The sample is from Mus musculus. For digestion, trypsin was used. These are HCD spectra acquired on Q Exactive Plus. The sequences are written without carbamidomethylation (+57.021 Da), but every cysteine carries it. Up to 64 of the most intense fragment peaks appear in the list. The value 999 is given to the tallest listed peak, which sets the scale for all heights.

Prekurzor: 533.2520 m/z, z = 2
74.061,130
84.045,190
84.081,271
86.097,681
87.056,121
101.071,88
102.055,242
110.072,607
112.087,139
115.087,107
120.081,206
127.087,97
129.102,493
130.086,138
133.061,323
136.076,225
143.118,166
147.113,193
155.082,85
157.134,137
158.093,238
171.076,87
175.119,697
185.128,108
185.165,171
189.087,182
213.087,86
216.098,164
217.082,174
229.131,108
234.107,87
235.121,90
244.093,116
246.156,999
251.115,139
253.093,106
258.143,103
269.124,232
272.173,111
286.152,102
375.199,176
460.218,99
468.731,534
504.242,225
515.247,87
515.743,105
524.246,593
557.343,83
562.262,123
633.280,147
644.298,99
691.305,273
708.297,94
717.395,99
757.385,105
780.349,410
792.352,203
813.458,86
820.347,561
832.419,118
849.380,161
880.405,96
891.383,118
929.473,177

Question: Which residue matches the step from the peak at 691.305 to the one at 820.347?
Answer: Spacing 129.042 -> glutamate (E), residue mass 129.043.

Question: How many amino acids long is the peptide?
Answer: 8 residues long.

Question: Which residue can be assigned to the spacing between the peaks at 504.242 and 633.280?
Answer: The gap is 129.038, which matches glutamate (E), residue mass 129.043.

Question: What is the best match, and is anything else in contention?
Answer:
1. ERFEEEAR (prob. 99%)

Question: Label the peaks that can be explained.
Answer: 84.045 is imm. E-H2O | 102.055 is a1+ | 112.087 is imm. R-NH3 | 120.081 is imm. F | 158.093 is y1-NH3+ | 175.119 is y1+ | 229.131 is y2-NH3+ | 246.156 is y2+ | 269.124 is b2-NH3+ | 286.152 is b2+ | 375.199 is y3+ | 460.218 is y7-NH3++ | 468.731 is y7++ | 504.242 is y4+ | 524.246 is p-H2O++ | 562.262 is b4+ | 633.280 is y5+ | 691.305 is b5+ | 780.349 is y6+ | 792.352 is a6+ | 820.347 is b6+ | 891.383 is b7+